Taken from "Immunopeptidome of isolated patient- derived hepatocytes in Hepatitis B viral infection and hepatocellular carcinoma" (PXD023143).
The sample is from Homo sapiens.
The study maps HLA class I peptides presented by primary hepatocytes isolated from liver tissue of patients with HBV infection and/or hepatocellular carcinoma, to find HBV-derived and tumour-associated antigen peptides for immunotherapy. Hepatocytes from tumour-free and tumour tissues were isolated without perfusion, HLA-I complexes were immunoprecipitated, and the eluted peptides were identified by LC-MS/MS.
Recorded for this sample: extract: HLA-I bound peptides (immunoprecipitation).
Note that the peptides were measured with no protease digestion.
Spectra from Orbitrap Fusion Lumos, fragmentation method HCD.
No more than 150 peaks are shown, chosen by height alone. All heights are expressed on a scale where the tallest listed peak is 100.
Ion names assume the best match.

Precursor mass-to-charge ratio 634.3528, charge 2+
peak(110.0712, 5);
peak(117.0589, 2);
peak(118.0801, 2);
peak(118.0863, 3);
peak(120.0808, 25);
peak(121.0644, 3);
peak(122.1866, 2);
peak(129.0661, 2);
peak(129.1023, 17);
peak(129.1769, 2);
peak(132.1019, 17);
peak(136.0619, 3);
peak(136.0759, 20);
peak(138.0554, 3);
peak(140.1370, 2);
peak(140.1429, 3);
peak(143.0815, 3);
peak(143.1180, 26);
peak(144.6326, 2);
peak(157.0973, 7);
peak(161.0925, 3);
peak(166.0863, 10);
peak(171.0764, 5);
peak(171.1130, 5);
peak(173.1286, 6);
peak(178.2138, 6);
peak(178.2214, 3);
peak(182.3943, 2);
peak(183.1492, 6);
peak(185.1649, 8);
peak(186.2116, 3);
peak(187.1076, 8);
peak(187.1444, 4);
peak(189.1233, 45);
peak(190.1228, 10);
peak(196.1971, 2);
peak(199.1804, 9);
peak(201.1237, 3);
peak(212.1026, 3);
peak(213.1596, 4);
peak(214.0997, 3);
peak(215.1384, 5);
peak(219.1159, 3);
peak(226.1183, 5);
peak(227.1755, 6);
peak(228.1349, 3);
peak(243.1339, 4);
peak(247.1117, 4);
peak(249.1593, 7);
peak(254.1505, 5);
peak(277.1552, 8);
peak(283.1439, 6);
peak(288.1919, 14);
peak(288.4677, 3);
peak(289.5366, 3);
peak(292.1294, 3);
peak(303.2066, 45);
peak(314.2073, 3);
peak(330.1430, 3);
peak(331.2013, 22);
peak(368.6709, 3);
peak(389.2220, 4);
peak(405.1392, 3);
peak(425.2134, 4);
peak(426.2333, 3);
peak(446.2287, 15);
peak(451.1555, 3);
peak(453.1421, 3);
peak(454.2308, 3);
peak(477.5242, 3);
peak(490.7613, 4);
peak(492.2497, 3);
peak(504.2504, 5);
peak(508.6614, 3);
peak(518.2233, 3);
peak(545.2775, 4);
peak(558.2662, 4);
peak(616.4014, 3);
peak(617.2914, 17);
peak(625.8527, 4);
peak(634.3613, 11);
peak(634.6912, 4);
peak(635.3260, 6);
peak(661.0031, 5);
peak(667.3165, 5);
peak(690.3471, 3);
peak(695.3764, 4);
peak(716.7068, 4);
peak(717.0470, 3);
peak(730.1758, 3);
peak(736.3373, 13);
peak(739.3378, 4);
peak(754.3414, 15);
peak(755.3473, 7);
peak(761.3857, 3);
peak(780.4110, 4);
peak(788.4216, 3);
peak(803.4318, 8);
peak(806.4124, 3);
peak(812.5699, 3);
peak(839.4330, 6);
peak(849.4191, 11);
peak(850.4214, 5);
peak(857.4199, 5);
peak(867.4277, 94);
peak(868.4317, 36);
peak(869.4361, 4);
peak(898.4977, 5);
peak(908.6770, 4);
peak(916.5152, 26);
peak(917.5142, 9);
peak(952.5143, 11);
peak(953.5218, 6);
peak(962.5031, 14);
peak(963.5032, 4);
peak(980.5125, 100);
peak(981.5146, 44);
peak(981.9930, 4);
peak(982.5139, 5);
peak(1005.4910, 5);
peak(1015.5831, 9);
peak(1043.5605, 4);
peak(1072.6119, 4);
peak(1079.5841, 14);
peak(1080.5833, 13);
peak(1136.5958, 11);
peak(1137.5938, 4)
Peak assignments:
- y1, 132.1019
- y2, 189.1233
- y3, 288.1919
- b3, 389.2220
- b4, 504.2504
- b5, 667.3165
- b6, 754.3414
- b7, 867.4277
- b8, 980.5125
- b8^2, 490.7613
- b9, 1079.5841
- b10, 1136.5958
- y2-H2O, 171.1130
- b6-CH4SO, 690.3471
- b6-H2O, 736.3373
- b6-H2O^2, 368.6709
- b7-CH4SO, 803.4318
- b7-H2O, 849.4191
- b7-H2O^2, 425.2134
- b8-CH4SO, 916.5152
- b8-H2O, 962.5031
- b9-CH4SO, 1015.5831
- a7, 839.4330
- a8, 952.5143
- internal VG-CO, 129.1023
- internal VG, 157.0973
- internal SL-CO, 173.1286
- internal LV-CO, 185.1649
- internal LL-CO, 199.1804
- internal SL, 201.1237
- internal LV, 213.1596
- internal LL, 227.1755
- internal SLL, 314.2073
- imm. Y, 136.0759
- b6 M+1, 755.3473
- b7-H2O M+1, 850.4214
- b7 M+1, 868.4317
- b7 M+2, 869.4361
- b8-CH4SO M+1, 917.5142
- a8 M+1, 953.5218
- b8-H2O M+1, 963.5032
- b8 M+1, 981.5146
- b8 M+2, 982.5139
- b9 M+1, 1080.5833
- b10 M+1, 1137.5938
Matches: {"KLM[Oxidation]DYSLLVGI": "50%", "KIM[Oxidation]DYSLLVGI": "50%"}